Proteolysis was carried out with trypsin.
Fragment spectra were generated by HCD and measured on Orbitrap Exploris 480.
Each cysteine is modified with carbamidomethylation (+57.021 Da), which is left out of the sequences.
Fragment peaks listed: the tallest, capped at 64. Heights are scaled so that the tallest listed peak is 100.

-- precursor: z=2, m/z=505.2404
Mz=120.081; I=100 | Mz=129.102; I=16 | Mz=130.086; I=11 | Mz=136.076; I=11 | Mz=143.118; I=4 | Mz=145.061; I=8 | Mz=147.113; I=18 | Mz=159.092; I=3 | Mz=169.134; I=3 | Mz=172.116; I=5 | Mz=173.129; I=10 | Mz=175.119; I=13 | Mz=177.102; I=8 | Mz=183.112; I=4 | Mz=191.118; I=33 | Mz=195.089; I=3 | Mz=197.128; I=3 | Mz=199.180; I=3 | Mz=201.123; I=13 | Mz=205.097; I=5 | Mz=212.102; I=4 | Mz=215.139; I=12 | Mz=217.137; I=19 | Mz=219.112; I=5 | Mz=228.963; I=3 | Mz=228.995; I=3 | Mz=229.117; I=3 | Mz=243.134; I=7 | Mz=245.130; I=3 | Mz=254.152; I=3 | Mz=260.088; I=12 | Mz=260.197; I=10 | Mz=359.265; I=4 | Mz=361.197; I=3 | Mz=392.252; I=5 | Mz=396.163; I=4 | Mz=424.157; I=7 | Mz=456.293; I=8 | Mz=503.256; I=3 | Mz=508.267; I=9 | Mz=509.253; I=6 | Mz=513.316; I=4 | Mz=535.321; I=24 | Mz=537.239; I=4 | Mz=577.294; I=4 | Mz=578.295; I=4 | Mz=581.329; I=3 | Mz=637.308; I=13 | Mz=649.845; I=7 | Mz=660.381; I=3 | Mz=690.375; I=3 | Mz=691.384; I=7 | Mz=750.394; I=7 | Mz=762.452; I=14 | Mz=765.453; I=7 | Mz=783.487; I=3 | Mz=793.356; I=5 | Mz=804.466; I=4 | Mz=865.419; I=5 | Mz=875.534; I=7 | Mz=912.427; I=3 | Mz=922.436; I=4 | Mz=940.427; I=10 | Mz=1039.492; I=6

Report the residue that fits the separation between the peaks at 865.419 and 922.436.
The separation is 57.017, consistent with glycine (G) at residue mass 57.021.

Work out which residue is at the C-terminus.
The residue is arginine (R).

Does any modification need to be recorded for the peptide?
No, none to report.

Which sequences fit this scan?
SGDLEFWR (prob. 0.99)

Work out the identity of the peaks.
120.081	Imm-F
637.308	y(4)
175.119	y(1)
260.088	b(3)
508.267	y(3)
145.061	b(2)
750.394	y(5)
865.419	y(6)
922.436	y(7)
159.092	Imm-W
361.197	y(2)

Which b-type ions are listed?
b2 and b3.

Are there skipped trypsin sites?
None.